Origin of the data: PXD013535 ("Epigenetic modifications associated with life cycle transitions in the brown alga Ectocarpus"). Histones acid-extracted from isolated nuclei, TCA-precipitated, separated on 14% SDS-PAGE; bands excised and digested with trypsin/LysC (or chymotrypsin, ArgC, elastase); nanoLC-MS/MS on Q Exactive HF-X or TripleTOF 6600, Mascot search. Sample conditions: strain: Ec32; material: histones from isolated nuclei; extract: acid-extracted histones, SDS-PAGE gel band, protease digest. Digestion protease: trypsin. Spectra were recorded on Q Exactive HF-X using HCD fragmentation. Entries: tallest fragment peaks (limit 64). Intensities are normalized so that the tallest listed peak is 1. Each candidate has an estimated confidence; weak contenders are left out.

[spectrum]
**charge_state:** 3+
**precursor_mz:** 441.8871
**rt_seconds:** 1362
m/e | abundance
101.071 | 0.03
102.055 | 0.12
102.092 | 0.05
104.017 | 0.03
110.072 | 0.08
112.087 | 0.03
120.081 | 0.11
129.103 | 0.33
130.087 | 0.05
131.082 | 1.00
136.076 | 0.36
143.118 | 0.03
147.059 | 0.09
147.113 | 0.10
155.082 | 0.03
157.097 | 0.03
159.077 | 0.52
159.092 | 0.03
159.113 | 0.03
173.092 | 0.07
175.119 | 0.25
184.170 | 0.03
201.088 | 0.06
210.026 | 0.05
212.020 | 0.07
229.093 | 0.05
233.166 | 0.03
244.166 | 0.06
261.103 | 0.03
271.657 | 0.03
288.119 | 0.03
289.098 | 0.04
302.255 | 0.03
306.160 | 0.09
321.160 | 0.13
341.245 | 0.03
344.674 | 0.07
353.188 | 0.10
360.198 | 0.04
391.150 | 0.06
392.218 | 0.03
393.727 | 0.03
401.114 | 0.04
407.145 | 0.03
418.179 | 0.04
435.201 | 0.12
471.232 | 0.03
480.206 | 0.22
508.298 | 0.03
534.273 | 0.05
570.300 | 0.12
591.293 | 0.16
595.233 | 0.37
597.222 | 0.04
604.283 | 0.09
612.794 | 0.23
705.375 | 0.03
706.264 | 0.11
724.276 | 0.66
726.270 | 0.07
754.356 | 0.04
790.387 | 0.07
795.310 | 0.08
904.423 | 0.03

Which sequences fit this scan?
#1 VGREQYGVNC[+71.0371]K: 90%

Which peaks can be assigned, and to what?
{"Imm-Q": 101.071, "Imm-E": 102.055, "Imm-R-NH3": 112.087, "a(2)": 129.103, "y(1)-NH3": 130.087, "Imm-Y": 136.076, "y(1)": 147.113, "b(2)": 157.097, "y(2)": 321.160, "y(3)-NH3": 418.179, "y(3)": 435.201, "GREQ internal": 471.232, "y(4)": 534.273, "b(5)": 570.300, "y(5)": 591.293, "y(10)-NH3^2": 604.283, "y(10)^2": 612.794, "y(6)": 754.356, "b(7)": 790.387}

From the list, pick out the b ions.
b2, b5 and b7.

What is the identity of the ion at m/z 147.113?
The peak at m/z 147.113 comes from y(1), that is, the last residue (K), charge 1+.